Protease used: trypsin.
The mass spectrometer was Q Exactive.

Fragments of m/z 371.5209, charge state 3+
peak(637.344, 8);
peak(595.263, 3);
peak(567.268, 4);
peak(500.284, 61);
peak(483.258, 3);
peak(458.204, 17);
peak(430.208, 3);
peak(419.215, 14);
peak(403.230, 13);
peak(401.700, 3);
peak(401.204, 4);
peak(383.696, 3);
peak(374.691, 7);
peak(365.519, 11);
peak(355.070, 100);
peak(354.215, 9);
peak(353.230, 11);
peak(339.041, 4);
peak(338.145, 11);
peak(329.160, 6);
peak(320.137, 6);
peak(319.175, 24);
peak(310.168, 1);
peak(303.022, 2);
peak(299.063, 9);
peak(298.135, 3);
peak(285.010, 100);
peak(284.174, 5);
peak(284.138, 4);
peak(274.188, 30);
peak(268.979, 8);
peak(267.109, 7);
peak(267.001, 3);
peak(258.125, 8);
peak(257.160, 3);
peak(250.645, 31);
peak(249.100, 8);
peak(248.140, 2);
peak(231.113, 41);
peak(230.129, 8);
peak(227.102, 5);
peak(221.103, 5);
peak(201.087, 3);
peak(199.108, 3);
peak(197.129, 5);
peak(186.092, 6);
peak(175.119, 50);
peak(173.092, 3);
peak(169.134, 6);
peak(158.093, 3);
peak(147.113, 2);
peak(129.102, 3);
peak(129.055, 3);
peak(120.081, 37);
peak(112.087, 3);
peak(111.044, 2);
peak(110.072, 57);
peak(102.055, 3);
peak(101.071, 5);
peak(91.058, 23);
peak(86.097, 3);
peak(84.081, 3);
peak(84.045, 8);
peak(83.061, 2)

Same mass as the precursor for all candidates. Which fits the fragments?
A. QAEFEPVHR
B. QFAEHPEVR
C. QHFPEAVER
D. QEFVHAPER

Candidate B. Matches (b and y ions) = 3 for A, 9 for B, 2 for C and 1 for D.

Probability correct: 0.99
Explained peaks:
  175.12 y1
  274.19 y2
  403.23 y3
  500.28 y4
  250.65 y4 2+
  637.34 y5
  319.18 y5 2+
  383.70 y6 2+
  419.22 y7 2+
  158.09 y1-NH3
  257.16 y2-NH3
  483.26 y4-NH3
  310.17 y5-H2O 2+
  374.69 y6-H2O 2+
  258.13 b2-H2O
  329.16 b3-H2O
  458.20 b4-H2O
  595.26 b5-H2O
  298.14 b5-H2O 2+
  101.07 a1
  248.14 a2
  365.52 p-H2O 3+
  173.09 int. AE-CO
  199.11 int. PE-CO
  201.09 int. AE
  227.10 int. PE
  249.10 int. EH-H2O
  267.11 int. EH
  320.14 int. AEH-H2O
  338.15 int. AEH
  84.05 Imm-E-H2O
  102.06 Imm-E
  110.07 Imm-H
  112.09 Imm-R-NH3
  120.08 Imm-F